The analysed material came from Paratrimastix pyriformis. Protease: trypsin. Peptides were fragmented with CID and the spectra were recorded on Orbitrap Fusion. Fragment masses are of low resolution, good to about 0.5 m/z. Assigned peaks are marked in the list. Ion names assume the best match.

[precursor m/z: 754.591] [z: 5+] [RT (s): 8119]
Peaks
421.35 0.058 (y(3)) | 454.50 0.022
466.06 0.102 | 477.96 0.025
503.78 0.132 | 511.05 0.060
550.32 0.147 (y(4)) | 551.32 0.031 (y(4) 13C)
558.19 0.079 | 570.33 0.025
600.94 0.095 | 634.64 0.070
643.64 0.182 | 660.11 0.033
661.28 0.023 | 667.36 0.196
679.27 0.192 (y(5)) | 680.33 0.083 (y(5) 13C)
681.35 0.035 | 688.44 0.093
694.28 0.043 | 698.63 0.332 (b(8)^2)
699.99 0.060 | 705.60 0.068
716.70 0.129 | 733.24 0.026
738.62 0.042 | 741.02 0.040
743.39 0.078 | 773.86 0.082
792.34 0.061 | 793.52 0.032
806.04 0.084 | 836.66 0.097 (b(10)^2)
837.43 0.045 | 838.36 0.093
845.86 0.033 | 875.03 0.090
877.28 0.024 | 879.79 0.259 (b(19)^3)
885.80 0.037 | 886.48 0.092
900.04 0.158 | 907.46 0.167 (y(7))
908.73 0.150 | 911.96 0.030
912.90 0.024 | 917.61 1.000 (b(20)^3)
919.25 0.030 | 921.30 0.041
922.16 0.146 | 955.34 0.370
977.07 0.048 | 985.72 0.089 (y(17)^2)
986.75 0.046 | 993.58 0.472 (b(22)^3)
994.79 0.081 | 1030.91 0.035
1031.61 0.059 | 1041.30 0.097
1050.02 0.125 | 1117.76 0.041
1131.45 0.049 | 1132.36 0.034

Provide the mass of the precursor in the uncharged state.
3767.919 Da, obtained as 5 × (m/z − 1.00728).

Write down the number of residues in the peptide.
Residue count: 28.

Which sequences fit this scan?
- (+229.16)-HK(+229.16)DDLAEQLYQQADVNHDGLIDLEEFVR	very strong

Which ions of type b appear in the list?
b8, b10, b19, b20 and b22.

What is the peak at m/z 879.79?
m/z 879.79 represents b(19)^3, namely the first 19 residues (HKDDLAEQLYQQADVNHDG), charge 3+.

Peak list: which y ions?
y3, y4, y5, y7 and y17.

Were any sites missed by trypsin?
Cleavage did not occur after K2; the total is 1.